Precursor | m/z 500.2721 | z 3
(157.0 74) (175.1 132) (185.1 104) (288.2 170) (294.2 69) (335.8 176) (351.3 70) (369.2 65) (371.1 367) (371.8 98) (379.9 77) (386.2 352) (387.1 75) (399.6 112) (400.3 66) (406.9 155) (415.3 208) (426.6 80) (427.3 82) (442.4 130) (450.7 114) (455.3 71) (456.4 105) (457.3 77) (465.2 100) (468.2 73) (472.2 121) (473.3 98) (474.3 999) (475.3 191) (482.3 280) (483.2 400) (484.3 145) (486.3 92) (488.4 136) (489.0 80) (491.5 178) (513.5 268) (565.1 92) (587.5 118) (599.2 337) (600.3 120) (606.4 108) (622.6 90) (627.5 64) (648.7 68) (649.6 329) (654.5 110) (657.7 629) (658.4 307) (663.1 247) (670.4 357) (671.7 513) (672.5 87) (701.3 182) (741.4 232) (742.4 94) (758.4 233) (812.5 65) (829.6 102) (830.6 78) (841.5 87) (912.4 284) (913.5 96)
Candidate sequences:
1. ALADDIAAGNIWLR (99%)
Mods: none
Formula: C67H107N19O20
Error: +0.3 ppm
Matched intensity: 57%
Order not fixed by the main ion series: A1-L2
Annotation:
175.1	y1
185.1	b2
288.2	y2
294.2	y4(2+)
335.8	b7(2+)
351.3	y5(2+)
371.1	b4 or b8(2+)
379.9	y6(2+)
399.6	b9(2+)
415.3	y7(2+)
450.7	y8(2+)
468.2	b5-H2O
474.3	y3
475.3	y3 iso1
486.3	b5
513.5	b11(2+)
565.1	y10(2+)
587.5	y4
599.2	b6
600.3	b6 iso1
606.4	b12(2+)
622.6	y11(2+)
657.7	y12(2+)
663.1	b13(2+)
670.4	b7
701.3	y5
741.4	b8 or y6-NH3
758.4	y6
829.6	y7
912.4	b10
913.5	b10 iso1

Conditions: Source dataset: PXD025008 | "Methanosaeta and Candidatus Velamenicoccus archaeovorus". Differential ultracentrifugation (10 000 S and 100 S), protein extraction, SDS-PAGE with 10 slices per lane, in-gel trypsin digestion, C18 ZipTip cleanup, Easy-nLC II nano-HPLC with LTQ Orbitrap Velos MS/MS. The sample: run type: fraction series; organism: Methanosaeta and Candidatus Velamenicoccus archaeovorus (enrichment culture); material: cells; medium: methanogenic medium with limonene as carbon source; fraction: gel slice 10. Enzymatic digestion was performed using trypsin. Spectra from LTQ Orbitrap Velos, fragmentation method CID. The fragment scans are low resolution (about ±0.5 m/z).